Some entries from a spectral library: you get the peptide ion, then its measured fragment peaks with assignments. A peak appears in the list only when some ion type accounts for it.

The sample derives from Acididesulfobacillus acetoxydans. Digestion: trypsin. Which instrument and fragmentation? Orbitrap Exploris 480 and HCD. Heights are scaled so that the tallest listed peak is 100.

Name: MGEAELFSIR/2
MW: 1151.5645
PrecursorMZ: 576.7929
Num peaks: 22
102.056 16 Imm-E
104.053 81 Imm-M
120.082 15 Imm-F
161.075 12 a2
173.129 36 internal SI-CO
175.120 22 y1
187.073 13 internal GE
189.070 38 b2
201.088 12 internal EA
201.124 12 internal SI
258.110 14 internal GEA
318.113 32 b3
375.237 22 y3
389.152 10 b4
522.306 52 y4
635.391 62 y5
764.435 63 y6
835.471 87 y7
964.517 24 y8
1003.527 9 y9-H2O
1004.528 9 y9-H2O isotope
1021.536 100 y9
Est. probability: 0.99

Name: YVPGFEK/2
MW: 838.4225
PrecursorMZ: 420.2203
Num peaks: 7
129.103 10 y1-H2O
136.076 100 Imm-Y
147.114 5 y1
235.145 37 a2
289.155 13 y5 2+
480.249 5 y4
577.300 49 y5
Est. probability: 0.95

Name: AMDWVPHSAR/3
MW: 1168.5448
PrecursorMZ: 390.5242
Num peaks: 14
104.054 9 Imm-M
110.072 10 Imm-H
159.093 13 Imm-W
175.091 29 a2
175.120 42 y1
203.088 7 b2
284.155 22 y5 2+
333.192 7 y3
333.689 6 y6 2+
433.158 9 internal MDW
470.247 7 y4
550.276 6 y5-NH3
567.303 100 y5
666.372 11 y6
Est. probability: 0.99